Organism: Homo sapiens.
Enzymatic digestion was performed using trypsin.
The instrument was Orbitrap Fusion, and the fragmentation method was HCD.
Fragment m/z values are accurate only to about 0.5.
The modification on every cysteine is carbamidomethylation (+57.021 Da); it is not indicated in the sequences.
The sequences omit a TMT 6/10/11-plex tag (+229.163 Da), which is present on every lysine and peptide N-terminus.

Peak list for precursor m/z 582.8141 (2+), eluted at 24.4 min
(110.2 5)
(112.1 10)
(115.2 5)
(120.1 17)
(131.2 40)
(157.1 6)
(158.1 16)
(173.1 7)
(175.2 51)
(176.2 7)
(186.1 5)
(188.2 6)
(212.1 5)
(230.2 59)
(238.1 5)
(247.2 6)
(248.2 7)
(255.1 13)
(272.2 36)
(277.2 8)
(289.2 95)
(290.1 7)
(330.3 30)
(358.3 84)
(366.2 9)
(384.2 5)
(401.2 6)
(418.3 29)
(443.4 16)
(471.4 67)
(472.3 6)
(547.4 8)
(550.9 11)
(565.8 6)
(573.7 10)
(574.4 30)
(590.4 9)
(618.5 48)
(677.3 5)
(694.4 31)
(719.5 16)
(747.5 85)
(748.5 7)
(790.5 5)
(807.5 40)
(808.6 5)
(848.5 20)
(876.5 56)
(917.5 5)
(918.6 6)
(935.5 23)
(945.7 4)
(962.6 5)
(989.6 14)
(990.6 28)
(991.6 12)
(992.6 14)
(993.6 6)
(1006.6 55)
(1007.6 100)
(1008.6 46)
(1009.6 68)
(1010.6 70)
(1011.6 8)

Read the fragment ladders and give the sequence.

Converting the precursor at m/z 582.8141 (2+) to neutral mass gives 1163.614 Da.

For the y series, read from the C-terminus and start from water plus a proton (19.018):
y1 175.2: +156.2 = R
y2 289.2: +114.0 = N
y3 418.3: +129.1 = E
y4 547.4: +129.1 = E
y5 694.4: +147.0 = F
y6 807.5: +113.1 = L/I
How far from the last y ion to MH+? 357.1 = Q with the terminal +229.16

b ladder from the N-terminus, baseline proton = 1.007:
b1 358.3: +357.3 = Q with the terminal +229.16
b2 471.4: +113.1 = L/I
b3 618.5: +147.1 = F
b4 747.5: +129.0 = E
b5 876.5: +129.0 = E
b6 990.6: +114.1 = N
Between the last b ion and the whole peptide (MH+ - H2O): 156.0 = R

We match the spectrum to QIFEENR, calculated mass 1163.614 Da. These steps cannot tell L from I.

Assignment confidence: secure, 99%
What each peak is: [(120.1, "imm(F)"), (157.1, "y(1)-H2O"), (158.1, "y(1)-NH3"), (175.2, "y(1)"), (272.2, "y(2)-NH3"), (289.2, "y(2)"), (330.3, "a(1)"), (358.3, "b(1)"), (401.2, "y(3)-NH3"), (418.3, "y(3)"), (443.4, "a(2)"), (471.4, "b(2)"), (472.3, "b(2)+i"), (547.4, "y(4)"), (573.7, "precursor-H2O²⁺"), (590.4, "a(3)"), (618.5, "b(3)"), (677.3, "y(5)-NH3"), (694.4, "y(5)"), (719.5, "a(4)"), (747.5, "b(4)"), (748.5, "b(4)+i"), (790.5, "y(6)-NH3"), (807.5, "y(6)"), (808.6, "y(6)+i"), (848.5, "a(5)"), (876.5, "b(5)"), (962.6, "a(6)"), (990.6, "b(6)"), (991.6, "b(6)+i")]